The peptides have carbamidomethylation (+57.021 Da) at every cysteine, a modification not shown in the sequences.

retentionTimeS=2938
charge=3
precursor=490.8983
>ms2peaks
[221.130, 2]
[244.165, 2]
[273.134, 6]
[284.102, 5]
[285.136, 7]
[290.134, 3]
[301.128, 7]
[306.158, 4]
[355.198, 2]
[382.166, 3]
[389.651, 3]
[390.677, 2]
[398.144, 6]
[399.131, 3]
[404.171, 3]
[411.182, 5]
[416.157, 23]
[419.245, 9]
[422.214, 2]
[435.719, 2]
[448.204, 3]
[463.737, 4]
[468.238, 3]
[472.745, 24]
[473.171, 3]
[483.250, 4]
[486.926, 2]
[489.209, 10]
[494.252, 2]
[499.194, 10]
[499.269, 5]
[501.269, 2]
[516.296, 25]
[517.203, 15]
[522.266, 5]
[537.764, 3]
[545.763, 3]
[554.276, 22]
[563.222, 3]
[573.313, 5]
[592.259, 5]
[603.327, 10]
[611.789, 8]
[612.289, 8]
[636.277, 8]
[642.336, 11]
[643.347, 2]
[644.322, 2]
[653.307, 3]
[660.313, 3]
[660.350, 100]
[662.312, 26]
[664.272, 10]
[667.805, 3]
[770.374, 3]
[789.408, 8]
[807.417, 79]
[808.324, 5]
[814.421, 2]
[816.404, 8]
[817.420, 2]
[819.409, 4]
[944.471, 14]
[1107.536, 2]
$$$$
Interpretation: no reliable match
Precursor neutral mass: 1469.673 Da

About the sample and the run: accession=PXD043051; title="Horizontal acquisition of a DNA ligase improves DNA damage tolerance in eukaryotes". Taxon: Adineta vaga. Sample details: material: whole animal soluble protein extract. Proteins were cut into peptides with trypsin. MS/MS acquired on timsTOF Pro.